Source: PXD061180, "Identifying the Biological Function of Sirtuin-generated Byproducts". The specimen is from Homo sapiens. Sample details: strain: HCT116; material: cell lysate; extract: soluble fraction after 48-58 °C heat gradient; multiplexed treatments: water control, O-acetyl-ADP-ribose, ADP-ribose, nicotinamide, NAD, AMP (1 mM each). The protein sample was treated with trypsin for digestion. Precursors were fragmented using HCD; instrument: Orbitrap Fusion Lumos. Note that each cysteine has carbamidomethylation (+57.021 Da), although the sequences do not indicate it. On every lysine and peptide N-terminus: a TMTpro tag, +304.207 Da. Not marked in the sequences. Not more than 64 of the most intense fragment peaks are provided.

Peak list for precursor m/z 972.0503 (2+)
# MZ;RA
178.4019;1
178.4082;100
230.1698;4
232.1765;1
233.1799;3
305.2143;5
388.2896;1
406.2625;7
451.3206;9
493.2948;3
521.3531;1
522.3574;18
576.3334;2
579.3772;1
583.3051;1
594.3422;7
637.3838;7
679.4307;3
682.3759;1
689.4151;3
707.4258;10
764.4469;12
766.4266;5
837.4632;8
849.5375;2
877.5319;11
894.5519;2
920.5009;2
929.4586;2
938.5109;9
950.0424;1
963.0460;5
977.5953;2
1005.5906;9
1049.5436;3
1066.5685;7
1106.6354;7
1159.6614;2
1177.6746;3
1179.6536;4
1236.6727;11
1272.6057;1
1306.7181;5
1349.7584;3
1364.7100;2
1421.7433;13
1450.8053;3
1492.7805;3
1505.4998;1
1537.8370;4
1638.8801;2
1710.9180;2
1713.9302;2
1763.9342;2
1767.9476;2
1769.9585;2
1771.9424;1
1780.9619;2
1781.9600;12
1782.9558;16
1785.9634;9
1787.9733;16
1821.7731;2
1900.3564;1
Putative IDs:
1. TSTLGLQTAEDAK [confident, 99%]
Mods: only the fixed ones; Molecular formula: C71[13C]14H145N17[15N]4O29; Bond coverage: 12 of 12; Protein match: Centrosomal protein of 97 kDa (CEP97, Q8IW35); Residues: 277-289; Organism: Homo sapiens; Measured neutral mass: 1942.086 Da; Order taken from the database: none
Annotation: 305.21: cleaved tag; 406.26: b1; 451.32: y1; 493.29: b2; 522.36: y2; 576.33: b3-H2O; 594.34: b3; 637.38: y3; 679.43: a4; 689.42: b4-H2O; 707.43: b4; 764.45: b5; 766.43: y4; 837.46: y5; 849.54: a6; 877.53: b6; 920.50: y6-H2O; 938.51: y6; 963.05: p-H2O(2+); 977.60: a7; 1005.59: b7; 1049.54: y7-NH3; 1066.57: y7; 1106.64: b8; 1159.66: b9-H2O; 1177.67: b9; 1179.65: y8; 1236.67: y9; 1306.72: b10; 1349.76: y10; 1421.74: b11; 1450.81: y11; 1492.78: b12; 1537.84: y12